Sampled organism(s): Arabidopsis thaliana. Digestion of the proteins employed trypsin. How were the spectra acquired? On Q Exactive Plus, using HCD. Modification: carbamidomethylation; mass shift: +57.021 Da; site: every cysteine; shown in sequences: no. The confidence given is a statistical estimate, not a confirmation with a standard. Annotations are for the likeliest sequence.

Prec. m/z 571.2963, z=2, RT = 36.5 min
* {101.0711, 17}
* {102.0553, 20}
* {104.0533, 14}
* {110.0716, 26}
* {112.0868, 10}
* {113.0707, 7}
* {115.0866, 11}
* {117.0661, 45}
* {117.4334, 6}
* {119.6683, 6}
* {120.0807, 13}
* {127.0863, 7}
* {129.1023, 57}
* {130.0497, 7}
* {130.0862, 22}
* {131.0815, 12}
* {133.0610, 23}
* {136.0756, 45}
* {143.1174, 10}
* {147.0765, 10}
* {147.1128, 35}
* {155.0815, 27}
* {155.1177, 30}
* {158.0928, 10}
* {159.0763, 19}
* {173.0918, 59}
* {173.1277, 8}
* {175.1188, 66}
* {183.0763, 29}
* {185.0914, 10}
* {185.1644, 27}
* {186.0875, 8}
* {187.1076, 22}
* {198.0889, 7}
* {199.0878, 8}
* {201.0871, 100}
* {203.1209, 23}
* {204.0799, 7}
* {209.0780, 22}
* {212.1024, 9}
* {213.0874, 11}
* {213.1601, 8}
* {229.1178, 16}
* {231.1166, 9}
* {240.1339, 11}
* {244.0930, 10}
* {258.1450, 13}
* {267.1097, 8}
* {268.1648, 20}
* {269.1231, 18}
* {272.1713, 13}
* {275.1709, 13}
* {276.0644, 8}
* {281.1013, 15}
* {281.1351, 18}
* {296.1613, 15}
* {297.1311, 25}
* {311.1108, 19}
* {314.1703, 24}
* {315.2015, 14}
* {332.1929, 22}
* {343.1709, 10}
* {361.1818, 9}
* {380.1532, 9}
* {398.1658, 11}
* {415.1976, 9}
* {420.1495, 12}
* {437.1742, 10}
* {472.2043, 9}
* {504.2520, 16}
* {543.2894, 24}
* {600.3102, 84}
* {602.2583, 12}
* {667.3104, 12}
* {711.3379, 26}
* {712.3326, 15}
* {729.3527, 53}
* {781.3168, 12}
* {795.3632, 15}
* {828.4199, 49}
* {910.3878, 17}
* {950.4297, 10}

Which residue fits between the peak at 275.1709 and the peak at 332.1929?
The gap comes to 57.0220. The residue that fits is glycine (G), residue mass 57.0215.

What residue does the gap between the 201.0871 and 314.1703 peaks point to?
The difference is 113.0832, which corresponds to leucine or isoleucine (L/I), residue mass 113.0841.

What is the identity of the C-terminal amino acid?
Residue: lysine (K).

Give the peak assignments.
147.11 (y1); 275.17 (y2); 332.19 (y3); 543.29 (y5); 600.31 (y6); 729.35 (y7); 828.42 (y8); 201.09 (b2); 314.17 (b3); 129.10 (y1-18); 130.09 (y1-17); 258.15 (y2-17); 711.34 (y7-18); 712.33 (y7-17); 183.08 (b2-18); 296.16 (b3-18); 102.06 (a1); 173.09 (a2); 269.12 (GPN internal); 398.17 (EGPN internal); 101.07 (immonium Q)

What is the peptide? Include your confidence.
EAIVEGPNGQK 99%

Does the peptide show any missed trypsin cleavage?
No.